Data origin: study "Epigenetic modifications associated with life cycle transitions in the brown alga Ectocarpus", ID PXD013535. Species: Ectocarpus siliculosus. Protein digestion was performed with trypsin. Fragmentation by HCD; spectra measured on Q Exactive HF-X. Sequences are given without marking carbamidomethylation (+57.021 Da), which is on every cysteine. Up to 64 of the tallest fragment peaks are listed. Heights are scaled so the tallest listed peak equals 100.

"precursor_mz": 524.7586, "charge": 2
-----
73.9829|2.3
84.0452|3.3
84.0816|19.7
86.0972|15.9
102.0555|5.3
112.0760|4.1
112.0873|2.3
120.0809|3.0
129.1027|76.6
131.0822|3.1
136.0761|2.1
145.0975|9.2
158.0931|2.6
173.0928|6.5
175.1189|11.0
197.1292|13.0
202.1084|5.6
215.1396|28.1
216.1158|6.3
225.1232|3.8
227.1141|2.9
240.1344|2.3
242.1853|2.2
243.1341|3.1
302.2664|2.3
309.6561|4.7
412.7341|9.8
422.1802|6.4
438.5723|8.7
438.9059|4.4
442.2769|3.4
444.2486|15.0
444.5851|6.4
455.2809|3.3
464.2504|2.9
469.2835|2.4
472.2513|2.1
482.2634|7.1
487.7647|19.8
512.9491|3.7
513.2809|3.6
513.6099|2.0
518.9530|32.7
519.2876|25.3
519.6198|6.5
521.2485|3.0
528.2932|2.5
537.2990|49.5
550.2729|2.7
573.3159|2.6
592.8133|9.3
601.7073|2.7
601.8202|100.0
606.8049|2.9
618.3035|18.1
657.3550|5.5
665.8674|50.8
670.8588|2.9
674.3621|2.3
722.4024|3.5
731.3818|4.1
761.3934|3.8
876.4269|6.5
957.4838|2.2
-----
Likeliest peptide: TADSTMGPLR 90%
Molecular formula: C42H73N13O16S | Theoretical neutral mass: 1047.5019 Da | Precursor error: +0.7 ppm | Intensity explained: 10% | Cleavages seen: 6 of 9 | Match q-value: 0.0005 | Protein: Adhesin domain-containing protein (Esi_0024_0144, D8LJ91) | Protein positions: 150-159 | Measured neutral mass: 1047.503 Da | Specificity: one end was not made by the enzyme | Stretches of unproven order: T1-A2, G7-L9
Labelled peaks: 175.1189: y1; 442.2769: y4; 573.3159: y5; 674.3621: y6; 761.3934: y7; 876.4269: y8; 173.0928: b2; 158.0931: y1-NH3; 145.0975: a2; 86.0972: imm. L/I; 112.0873: imm. R-NH3